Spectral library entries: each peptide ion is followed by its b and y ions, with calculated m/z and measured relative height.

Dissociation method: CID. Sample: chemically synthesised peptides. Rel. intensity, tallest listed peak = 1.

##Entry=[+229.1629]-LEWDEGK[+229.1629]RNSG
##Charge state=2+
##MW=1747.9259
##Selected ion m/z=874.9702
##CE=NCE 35
mass/charge norm. int.  label
343.254     0.08        b1
424.251     0.02        y6++
433.215     0.02        y4
472.297     0.18        b2
488.772     0.12        y7++
546.286     0.01        y8++
639.325     0.11        y9++
658.376     0.09        b3
703.847     0.03        y10++
736.917     0.09        b8++
773.403     1.00        b4
790.473     0.02        y5
793.938     0.12        b9++
837.454     0.08        b10++
847.495     0.38        y6
902.446     0.18        b5
959.467     0.13        b6
976.537     0.74        y7
1091.564    0.08        y8
1277.644    0.14        y9
1316.725    0.02        b7
1406.686    0.07        y10

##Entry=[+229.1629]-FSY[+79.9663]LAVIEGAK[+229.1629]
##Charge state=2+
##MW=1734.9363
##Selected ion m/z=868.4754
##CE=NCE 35
mass/charge norm. int.  label
376.276     0.26        y1
377.239     0.22        b1
447.313     0.09        y2
464.271     0.07        b2
504.334     0.63        y3
633.377     0.51        y4
707.300     0.06        b3
746.461     0.74        y5
820.384     1.00        b4
845.529     0.37        y6
891.422     0.48        b5
916.567     0.31        y7
990.490     0.72        b6
1029.651    0.18        y8
1103.574    0.39        b7
1232.617    0.40        b8
1272.680    0.06        y9
1289.638    0.08        b9
1359.712    0.23        y10
1360.675    0.26        b10

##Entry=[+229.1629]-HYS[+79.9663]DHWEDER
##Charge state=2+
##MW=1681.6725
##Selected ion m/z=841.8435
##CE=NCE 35
mass/charge norm. int.  label
304.162     0.45        y2
367.229     0.11        b1
367.659     0.07        y5++
419.188     0.08        y3
475.192     0.01        b5++
530.292     0.10        b2
548.231     0.08        y4
568.232     0.04        b6++
577.201     0.01        y8++
632.753     0.15        b7++
658.733     0.02        y9++
690.266     0.03        b8++
697.291     0.09        b3
734.310     0.14        y5
754.788     0.12        b9++
812.318     0.61        b4
871.369     1.00        y6
949.377     0.05        b5
986.396     0.16        y7
1135.456    0.08        b6
1153.395    0.07        y8
1264.499    0.06        b7
1316.458    0.03        y9
1379.526    0.34        b8
1508.568    0.05        b9

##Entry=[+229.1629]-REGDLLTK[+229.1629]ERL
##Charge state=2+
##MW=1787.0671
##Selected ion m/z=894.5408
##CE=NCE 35
mass/charge norm. int.  label
288.203     0.03        y2
386.271     0.09        b1
457.269     0.01        b6++
494.821     0.02        y6++
515.314     0.04        b2
572.335     0.03        b3
637.388     0.01        y9++
686.422     0.04        b8++
687.362     1.00        b4
701.909     0.01        y10++
750.943     0.07        b9++
774.503     0.03        y4
800.446     0.08        b5
828.994     0.65        b10++
875.551     0.02        y5
913.530     0.01        b6
988.635     0.08        y6
1101.719    0.91        y7
1216.746    0.01        y8
1273.768    0.07        y9
1402.810    0.07        y10
1500.879    0.07        b9

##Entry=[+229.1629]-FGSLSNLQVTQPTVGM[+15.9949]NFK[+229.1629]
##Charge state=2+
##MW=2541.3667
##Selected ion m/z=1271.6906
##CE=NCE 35
mass/charge norm. int.  label
523.344     0.14        y2
634.376     0.11        b4
637.387     0.09        y3
721.408     0.17        b5
784.422     0.06        y4
835.451     0.54        b6
841.444     0.37        y5
854.469     0.03        y13++
911.490     0.03        y14++
940.512     0.11        y6
948.535     0.37        b7
1011.548    0.03        y16++
1041.560    0.29        y7
1076.594    0.77        b8
1083.575    0.09        y18++
1138.613    1.00        y8
1175.662    0.97        b9
1276.710    0.14        b10
1367.719    0.34        y10
1404.768    0.97        b11
1466.787    0.14        y11
1594.846    0.14        y12
1602.869    0.06        b13
1701.937    0.23        b14
1707.930    0.03        y13
1758.959    0.06        b15
1821.973    0.09        y14
1909.005    0.11        y15

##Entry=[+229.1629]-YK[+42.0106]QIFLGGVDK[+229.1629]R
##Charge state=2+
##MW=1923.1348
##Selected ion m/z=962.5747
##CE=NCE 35
mass/charge norm. int.  label
393.234     0.06        b1
532.377     1.00        y2
563.339     0.11        b2
647.404     0.05        y3
691.398     0.21        b3
746.472     0.01        y4
766.462     0.03        y11++
803.494     0.05        y5
804.482     0.22        b4
860.515     0.19        y6
875.519     0.09        b11++
951.550     0.12        b5
973.599     0.08        y7
1064.634    0.19        b6
1120.668    0.14        y8
1121.656    0.14        b7
1178.677    0.03        b8
1233.752    0.08        y9
1277.745    0.07        b9
1361.810    0.05        y10
1392.772    0.70        b10
1531.916    0.04        y11
1750.030    0.03        b11

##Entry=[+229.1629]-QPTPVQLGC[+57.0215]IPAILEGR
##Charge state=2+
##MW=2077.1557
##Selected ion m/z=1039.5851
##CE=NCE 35
mass/charge norm. int.  label
358.229     0.38        b1
361.183     0.02        y3
434.766     0.01        y8++
455.282     0.02        b2
474.267     0.09        y4
543.292     0.01        y10++
556.329     0.20        b3
587.351     0.05        y5
653.382     0.02        b4
658.388     0.03        y6
663.864     0.02        y12++
713.398     0.01        y13++
752.450     0.10        b5
755.441     0.49        y7
761.924     0.12        y14++
812.448     0.03        y15++
860.974     0.18        y16++
868.525     0.08        y8
880.509     0.16        b6
993.593     0.21        b7
1028.556    0.06        y9
1050.615    0.03        b8
1085.577    0.31        y10
1198.661    0.21        y11
1210.645    0.09        b9
1323.729    0.28        b10
1326.720    0.16        y12
1425.788    0.03        y13
1491.819    0.03        b12
1522.841    0.49        y14
1604.903    0.09        b13
1623.889    0.02        y15
1717.987    0.03        b14
1720.941    1.00        y16
1847.030    0.09        b15
1904.051    0.03        b16

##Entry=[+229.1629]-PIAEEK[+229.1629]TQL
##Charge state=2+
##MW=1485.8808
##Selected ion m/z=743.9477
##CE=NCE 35
mass/charge norm. int.  label
327.223     0.01        b1
440.307     0.33        b2
511.344     0.26        b3
563.847     0.43        b6++
580.840     0.01        y8++
614.371     0.48        b7++
640.387     0.39        b4
678.400     1.00        b8++
718.466     0.34        y4
769.429     0.29        b5
847.509     0.36        y5
976.551     0.32        y6
1047.588    0.53        y7
1126.687    0.07        b6
1160.672    0.11        y8
1227.735    0.02        b7

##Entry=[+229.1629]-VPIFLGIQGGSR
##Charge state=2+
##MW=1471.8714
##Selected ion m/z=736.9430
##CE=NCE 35
mass/charge norm. int.  label
329.239     0.37        b1
376.194     0.02        y4
426.291     0.01        b2
504.252     0.01        y5
539.375     0.03        b3
572.827     0.01        y11++
617.337     0.01        y6
674.358     0.08        y7
686.444     0.04        b4
787.442     0.05        y8
799.528     0.04        b5
856.549     0.04        b6
934.510     0.09        y9
969.633     0.03        b7
1047.595    0.02        y10
1097.692    0.03        b8
1144.647    1.00        y11
1298.767    0.01        b11

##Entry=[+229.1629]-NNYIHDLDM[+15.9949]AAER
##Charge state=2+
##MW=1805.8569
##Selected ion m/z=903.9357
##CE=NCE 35
mass/charge norm. int.  label
593.271     0.50        y5
621.319     0.25        b3
734.403     0.38        b4
821.382     0.50        y7
986.489     1.00        b6
1073.468    0.25        y9
1214.600    0.88        b8

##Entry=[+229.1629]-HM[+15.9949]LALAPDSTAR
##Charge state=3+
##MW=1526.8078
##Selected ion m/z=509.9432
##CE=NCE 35
mass/charge norm. int.  label
175.119     0.02        y1
257.636     0.09        b2++
314.178     0.28        b3++
323.661     0.44        y6++
349.696     0.72        b4++
359.180     0.10        y7++
367.229     0.04        b1
406.239     0.83        b5++
415.722     0.02        y8++
434.236     0.10        y4
441.757     1.00        b6++
451.241     0.02        y9++
490.283     0.13        b7++
514.265     0.02        b2
547.797     0.03        b8++
549.263     0.07        y5
581.300     0.03        y11++
591.313     0.02        b9++
627.349     0.08        b3
641.837     0.02        b10++
646.315     0.85        y6
698.386     0.08        b4
717.353     0.18        y7
811.470     0.05        b5
830.437     0.17        y8
882.507     0.11        b6
901.474     0.02        y9

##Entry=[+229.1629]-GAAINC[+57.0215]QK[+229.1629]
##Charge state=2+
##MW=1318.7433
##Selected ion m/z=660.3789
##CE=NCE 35
mass/charge norm. int.  label
287.192     0.22        b1
358.229     0.39        b2
376.276     0.44        y1
389.708     0.05        y4++
429.266     0.78        b3
481.768     0.02        y6++
504.334     0.51        y2
517.287     0.05        y7++
542.350     0.71        b4
664.365     0.07        y3
778.408     1.00        y4
816.424     0.17        b6
891.492     0.54        y5
944.482     0.32        b7
962.529     0.63        y6
1033.566    0.17        y7

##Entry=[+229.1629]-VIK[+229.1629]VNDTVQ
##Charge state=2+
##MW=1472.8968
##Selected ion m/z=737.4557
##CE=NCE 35
mass/charge norm. int.  label
329.239     0.08        b1
442.323     0.04        b2
449.828     0.06        b4++
506.850     0.10        b5++
564.363     1.00        b6++
573.340     0.01        y8++
614.887     0.88        b7++
664.421     0.79        b8++
675.331     0.02        y6
799.581     0.07        b3
898.649     0.05        b4
1012.692    0.02        b5
1032.589    0.06        y7
1127.719    0.03        b6
1145.673    0.10        y8
1228.767    0.03        b7
1327.835    0.04        b8

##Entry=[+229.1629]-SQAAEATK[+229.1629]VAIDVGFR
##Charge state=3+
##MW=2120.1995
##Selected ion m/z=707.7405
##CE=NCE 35
mass/charge norm. int.  label
317.202     0.01        b1
379.209     0.01        y3
445.261     0.02        b2
478.277     0.76        y4
516.298     0.04        b3
587.335     0.04        b4
593.304     0.03        y5
617.379     0.02        y9++
623.364     0.09        b8++
667.903     0.04        y10++
672.898     0.11        b9++
716.378     0.06        b5
764.959     0.05        b11++
767.943     0.03        y12++
777.425     0.05        y7
787.415     0.03        b6
803.462     0.04        y13++
822.472     1.00        b12++
838.980     0.03        y14++
872.006     0.04        b13++
876.494     0.02        y8
900.517     0.08        b14++
903.010     0.05        y15++
974.051     0.06        b15++